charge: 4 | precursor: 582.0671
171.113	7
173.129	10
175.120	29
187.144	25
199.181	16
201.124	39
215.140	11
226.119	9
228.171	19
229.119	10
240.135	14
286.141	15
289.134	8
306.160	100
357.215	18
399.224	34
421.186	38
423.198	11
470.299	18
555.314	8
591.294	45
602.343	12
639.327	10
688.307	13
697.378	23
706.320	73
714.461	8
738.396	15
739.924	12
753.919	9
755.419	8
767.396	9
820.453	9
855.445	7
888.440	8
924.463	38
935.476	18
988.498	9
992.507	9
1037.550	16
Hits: {"VKEIPQYLHVGEIIDGIDMR": "very high"}
Mods: none
Mass error: +8.4 ppm
Share of listed intensity explained: 69%
Cleavages seen: 10 of 19
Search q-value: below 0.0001
Measured neutral mass: 2324.239 Da
Ions assigned:
171.11	int(GI)
175.12	y1
201.12	int(ID-CO)
226.12	int(PQ)
228.17	b2
229.12	int(ID)
286.14	int(VGE)
289.13	y2-NH3
306.16	y2
357.22	b3
399.22	int(VGEI)
421.19	y3
423.20	int(HVGE)
470.30	b4
591.29	y5
639.33	int(PQYLH)
688.31	y6-H2O
697.38	b12^2
706.32	y6
738.40	int(PQYLHV)
753.92	b13^2

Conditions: The biological material was derived from Mus musculus. Sample conditions: strain: GAN-KP gastric cancer cells; material: extracellular vesicles from conditioned medium. For digestion, trypsin was used. Recorded on Q Exactive.